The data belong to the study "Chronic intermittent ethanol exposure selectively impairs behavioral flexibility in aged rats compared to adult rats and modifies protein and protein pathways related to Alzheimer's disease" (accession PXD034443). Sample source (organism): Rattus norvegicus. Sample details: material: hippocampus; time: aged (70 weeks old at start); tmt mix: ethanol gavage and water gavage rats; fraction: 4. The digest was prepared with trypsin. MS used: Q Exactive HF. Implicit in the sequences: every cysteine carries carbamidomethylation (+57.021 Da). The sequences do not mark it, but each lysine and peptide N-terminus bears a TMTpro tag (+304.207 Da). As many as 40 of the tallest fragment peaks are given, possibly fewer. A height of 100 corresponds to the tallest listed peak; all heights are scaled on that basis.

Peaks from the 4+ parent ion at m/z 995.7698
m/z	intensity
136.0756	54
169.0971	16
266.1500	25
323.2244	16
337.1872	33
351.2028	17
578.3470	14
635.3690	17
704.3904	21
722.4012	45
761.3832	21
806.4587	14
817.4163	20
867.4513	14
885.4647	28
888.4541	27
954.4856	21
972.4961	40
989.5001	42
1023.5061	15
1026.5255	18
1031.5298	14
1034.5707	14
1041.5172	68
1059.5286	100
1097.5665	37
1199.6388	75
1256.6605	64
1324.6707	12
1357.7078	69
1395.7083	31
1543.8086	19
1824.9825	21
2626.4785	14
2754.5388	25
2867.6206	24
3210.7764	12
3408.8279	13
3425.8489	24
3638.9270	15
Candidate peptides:
1. TTAGSYSSPPAAPYSTLQAPALSVTGPITANSEQIAR, good
Formula: C168[13C]7H280N44[15N]2O59; Calculated mass: 3979.0499 Da; Intensity explained: 76%; Precursor neutral mass: 3979.050 Da
Fragment assignments: 1059.5286 = b_8, 1199.6388 = y_11, 1357.7078 = y_13, 1041.5172 = b_8-H2O, 1256.6605 = y_12, 136.0756 = imm(Y), 722.4012 = b_5, 989.5001 = y_9, 972.4961 = b_7, 337.1872 = int. PPAA, 1395.7083 = b_12, 885.4647 = b_6, 888.4541 = y_8, 266.1500 = int. PPA, 954.4856 = b_7-H2O, 704.3904 = b_5-H2O, 1824.9825 = y_18, 817.4163 = y_7, 1543.8086 = y_15, 635.3690 = b_4, 169.0971 = int. PA, 1031.5298 = a_8, 867.4513 = b_6-H2O, 578.3470 = b_3, 1324.6707 = b_11